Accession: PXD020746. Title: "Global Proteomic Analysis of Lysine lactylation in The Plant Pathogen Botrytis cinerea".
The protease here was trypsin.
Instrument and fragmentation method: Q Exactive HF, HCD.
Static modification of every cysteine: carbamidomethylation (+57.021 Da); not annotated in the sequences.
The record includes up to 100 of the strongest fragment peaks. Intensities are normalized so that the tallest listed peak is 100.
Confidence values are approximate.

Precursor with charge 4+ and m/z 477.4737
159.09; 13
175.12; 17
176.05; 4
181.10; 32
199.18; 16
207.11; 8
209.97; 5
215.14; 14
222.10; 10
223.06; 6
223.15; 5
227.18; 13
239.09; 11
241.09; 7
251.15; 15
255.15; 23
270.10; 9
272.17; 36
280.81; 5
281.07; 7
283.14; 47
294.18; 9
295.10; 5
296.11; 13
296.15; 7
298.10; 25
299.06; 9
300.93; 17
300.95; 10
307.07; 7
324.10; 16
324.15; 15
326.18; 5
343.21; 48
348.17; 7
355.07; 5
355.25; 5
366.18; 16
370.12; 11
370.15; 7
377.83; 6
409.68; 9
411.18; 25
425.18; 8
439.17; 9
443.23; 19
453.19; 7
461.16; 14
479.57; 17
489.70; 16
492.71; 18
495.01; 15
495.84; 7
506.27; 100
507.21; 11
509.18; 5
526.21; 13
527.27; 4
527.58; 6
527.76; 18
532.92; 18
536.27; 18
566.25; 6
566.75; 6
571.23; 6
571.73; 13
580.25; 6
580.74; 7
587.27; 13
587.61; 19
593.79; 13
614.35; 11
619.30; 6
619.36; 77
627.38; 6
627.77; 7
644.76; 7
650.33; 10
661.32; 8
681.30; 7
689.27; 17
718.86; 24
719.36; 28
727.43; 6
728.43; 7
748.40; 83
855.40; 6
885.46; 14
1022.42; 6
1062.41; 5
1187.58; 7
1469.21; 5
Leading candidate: FYCHLDWHELYAPR (confident, 99%)
PTMs: only the fixed ones
Formula: C90H119N23O22S
Bonds covered: 13 of 13
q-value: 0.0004
Stretches of unproven order: none
Marked peaks:
159.09	imm W
175.12	y1
223.15	internal-HL-CO
251.15	internal-HL
255.15	y2-NH3
270.10	internal-CH-CO
272.17	y2
283.14	a2
296.11	internal-YC-CO
296.15	internal-WH-CO
298.10	internal-CH
324.10	internal-YC
324.15	internal-WH
326.18	y3-NH3
343.21	y3
366.18	internal-HLD
411.18	internal-CHL
439.17	internal-DWH
443.23	y7^2
453.19	internal-WHE
461.16	internal-YCH
479.57	y11^3
506.27	y4
526.21	internal-CHLD
527.27	y8-H2O^2
527.76	y8-NH3^2
532.92	y12^3
536.27	y8^2
580.25	b8^2
580.74	b8^2 iso1
587.27	y13^3
587.61	y13^3 iso1
593.79	y9^2
619.36	y5
644.76	b9^2
650.33	y10^2
718.86	y11^2
719.36	y11^2 iso1
748.40	y6
885.46	y7
1022.42	b7